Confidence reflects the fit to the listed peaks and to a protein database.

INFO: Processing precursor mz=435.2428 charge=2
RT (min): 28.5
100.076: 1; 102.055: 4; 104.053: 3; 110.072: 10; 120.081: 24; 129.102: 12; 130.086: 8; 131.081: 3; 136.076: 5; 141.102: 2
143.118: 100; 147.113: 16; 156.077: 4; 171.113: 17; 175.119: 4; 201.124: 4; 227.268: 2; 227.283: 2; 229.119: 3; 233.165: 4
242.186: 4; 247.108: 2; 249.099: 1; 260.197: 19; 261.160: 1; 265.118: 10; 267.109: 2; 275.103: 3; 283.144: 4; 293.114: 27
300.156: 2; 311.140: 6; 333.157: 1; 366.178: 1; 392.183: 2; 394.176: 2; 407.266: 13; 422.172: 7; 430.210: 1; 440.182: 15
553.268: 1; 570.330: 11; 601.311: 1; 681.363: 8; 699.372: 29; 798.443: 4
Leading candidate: AVEYFLK, probability 99%
Molecular formula: C43H64N8O11; Theoretical neutral mass: 868.4695 Da; Error: +1.8 ppm; Matched intensity: 90%; Backbone bonds with an ion: 6 of 6; Observed mass: 868.471 Da; Residues whose order the peaks leave open: none
Peak labels:
a(2): 143.12
y(5): 699.37
int. EY: 293.11
imm F: 120.08
y(2): 260.20
b(2): 171.11
y(1): 147.11
int. EYF: 440.18
y(3): 407.27
y(1)-H2O: 129.10
y(4): 570.33
int. EY-CO: 265.12
y(5)-H2O: 681.36
y(1)-NH3: 130.09
int. EYF-H2O: 422.17
int. YF: 311.14
imm Y: 136.08
int. FL-CO: 233.17
int. YF-CO: 283.14
imm E: 102.06
y(6): 798.44
y(2)-H2O: 242.19
int. VE-CO: 201.12
int. EY-H2O: 275.10
int. VE: 229.12
int. VEY: 392.18
b(3): 300.16
int. EYFL: 553.27
int. FL: 261.16

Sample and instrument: The proteins were cleaved with trypsin. The fragmentation method was HCD.